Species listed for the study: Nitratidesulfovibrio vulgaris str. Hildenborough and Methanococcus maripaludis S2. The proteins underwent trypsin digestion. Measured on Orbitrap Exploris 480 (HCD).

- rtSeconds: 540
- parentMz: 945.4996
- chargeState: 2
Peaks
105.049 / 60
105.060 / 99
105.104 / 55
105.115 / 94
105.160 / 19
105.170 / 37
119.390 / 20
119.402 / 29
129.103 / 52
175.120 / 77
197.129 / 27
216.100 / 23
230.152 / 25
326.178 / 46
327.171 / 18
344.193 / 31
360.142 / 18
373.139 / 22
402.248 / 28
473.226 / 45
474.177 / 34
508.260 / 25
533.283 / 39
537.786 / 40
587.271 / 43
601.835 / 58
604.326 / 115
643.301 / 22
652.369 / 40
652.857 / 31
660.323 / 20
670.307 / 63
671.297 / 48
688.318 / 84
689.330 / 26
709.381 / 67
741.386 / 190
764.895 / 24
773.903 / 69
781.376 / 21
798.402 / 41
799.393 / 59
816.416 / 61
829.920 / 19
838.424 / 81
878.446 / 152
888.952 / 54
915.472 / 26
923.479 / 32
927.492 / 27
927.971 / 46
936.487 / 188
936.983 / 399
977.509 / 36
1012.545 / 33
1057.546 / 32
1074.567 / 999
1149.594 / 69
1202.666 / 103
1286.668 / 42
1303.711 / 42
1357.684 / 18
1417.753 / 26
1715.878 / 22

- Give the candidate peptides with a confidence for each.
  LTEENTKPVHHAMQVR, 90%

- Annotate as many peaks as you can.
  y1: 175.120
b2-H2O: 197.129
internal NT: 216.100
internal TK: 230.152
internal NTK: 344.193
internal TEE: 360.142
internal EEN: 373.139
y3: 402.248
b4: 473.226
y9++: 537.786
b5: 587.271
y10++: 601.835
y5: 604.326
a6: 660.323
b6-H2O: 670.307
b6-NH3: 671.297
b6: 688.318
y12++: 709.381
y6: 741.386
y13-H2O++: 764.895
y13++: 773.903
b7-H2O: 798.402
b7-NH3: 799.393
b7: 816.416
y14++: 838.424
y7: 878.446
y15++: 888.952
p-H2O++: 936.487
p-NH3++: 936.983
y8: 977.509
y9-NH3: 1057.546
y9: 1074.567
b10: 1149.594
y10: 1202.666
y11: 1303.711
b12: 1357.684
y12: 1417.753

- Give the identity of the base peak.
  The ion observed at m/z 1074.567 is y9. It represents the last 9 residues (PVHHAMQVR), charge 1+.

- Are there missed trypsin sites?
  None were missed.

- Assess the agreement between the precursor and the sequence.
  Calc. m/z 945.4862, error +14.2 ppm.

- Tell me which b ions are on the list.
  b4, b5, b6, b7, b10 and b12.